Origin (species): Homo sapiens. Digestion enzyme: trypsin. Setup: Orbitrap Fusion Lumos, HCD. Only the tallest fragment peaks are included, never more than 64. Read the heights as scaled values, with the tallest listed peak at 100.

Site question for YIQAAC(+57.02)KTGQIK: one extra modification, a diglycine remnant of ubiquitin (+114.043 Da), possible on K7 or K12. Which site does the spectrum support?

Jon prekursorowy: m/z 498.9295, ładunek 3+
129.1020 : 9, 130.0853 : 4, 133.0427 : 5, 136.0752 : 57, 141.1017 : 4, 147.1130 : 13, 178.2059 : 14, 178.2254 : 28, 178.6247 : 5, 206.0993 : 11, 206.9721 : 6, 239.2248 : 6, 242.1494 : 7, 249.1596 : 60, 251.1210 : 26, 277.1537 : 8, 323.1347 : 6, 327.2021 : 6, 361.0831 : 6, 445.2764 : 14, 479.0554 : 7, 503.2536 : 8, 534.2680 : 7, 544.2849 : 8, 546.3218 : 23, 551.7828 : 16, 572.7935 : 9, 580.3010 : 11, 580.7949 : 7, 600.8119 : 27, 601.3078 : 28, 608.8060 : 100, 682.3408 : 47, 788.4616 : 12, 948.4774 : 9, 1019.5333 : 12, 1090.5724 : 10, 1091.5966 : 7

The modified site is K7, giving YIQAAC(+57.02)K(+114.04)TGQIK. The ion evidence from y1 at 147.1130, y4 at 445.2764 and y5 at 546.3218 matches a modified K7 and not a modification on K12.

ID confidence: 0.99
Interpreted peaks: 129.1020: y1-18; 130.0853: y1-17; 133.0427: C(cam) immonium; 136.0752: Y immonium; 147.1130: y1; 242.1494: IQ internal; 249.1596: a2; 277.1537: b2; 445.2764: y4; 546.3218: y5; 600.8119: y10-18^2; 601.3078: y10-17^2; 788.4616: y6; 948.4774: y7; 1019.5333: y8; 1090.5724: y9